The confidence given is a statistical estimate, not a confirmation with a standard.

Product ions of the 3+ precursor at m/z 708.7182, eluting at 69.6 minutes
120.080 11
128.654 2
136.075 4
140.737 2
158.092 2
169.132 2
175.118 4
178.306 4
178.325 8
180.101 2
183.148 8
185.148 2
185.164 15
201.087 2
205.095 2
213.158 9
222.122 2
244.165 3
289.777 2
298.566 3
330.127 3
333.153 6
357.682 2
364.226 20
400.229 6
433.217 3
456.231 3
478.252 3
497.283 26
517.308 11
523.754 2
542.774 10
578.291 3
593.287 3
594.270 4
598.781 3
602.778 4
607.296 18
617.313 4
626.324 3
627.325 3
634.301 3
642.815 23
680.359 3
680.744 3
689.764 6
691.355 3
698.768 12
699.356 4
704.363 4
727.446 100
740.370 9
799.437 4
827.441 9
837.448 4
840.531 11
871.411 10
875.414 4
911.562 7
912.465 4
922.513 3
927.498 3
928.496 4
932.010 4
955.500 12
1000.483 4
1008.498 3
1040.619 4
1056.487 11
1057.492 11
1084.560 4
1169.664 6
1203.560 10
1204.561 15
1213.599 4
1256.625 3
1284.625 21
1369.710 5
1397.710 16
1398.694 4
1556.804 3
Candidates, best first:
  FERPSPIQEEAIPIALTGR | 0.99
PTMs: none
Elemental formula: C95H154N26O29
Precursor mass error: -2.2 ppm
Backbone bonds with an ion: 11 of 18
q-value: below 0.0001
Observed mass: 2123.133 Da
Termini: one end was not made by the enzyme
Order not fixed by the main ion series: F1-R3, P4-S5, P13-I14, A15-G18
Peak assignments:
y1	175.12
y5	517.31
y7	727.45
y7^2	364.23
y8	840.53
y9	911.56
y10	1040.62
y11	1169.66
b3	433.22
b5	617.31
b6^2	357.68
b7	827.44
b8	955.50
b8^2	478.25
b9	1084.56
b9^2	542.77
b10	1213.60
b10^2	607.30
b11	1284.63
b11^2	642.82
b12	1397.71
b12^2	699.36
y1-NH3	158.09
b10-NH3^2	598.78
b11-NH3^2	634.30
a11	1256.63
a12	1369.71
EA internal	201.09
EEA internal	330.13
imm F	120.08

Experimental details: The study covers Yarrowia lipolytica and Rhodotorula toruloides. Sample details: strain: IFO0880; material: cells; method: label-free data-dependent acquisition, Orbitrap Fusion Lumos. Proteolytic enzyme: trypsin. These are HCD spectra.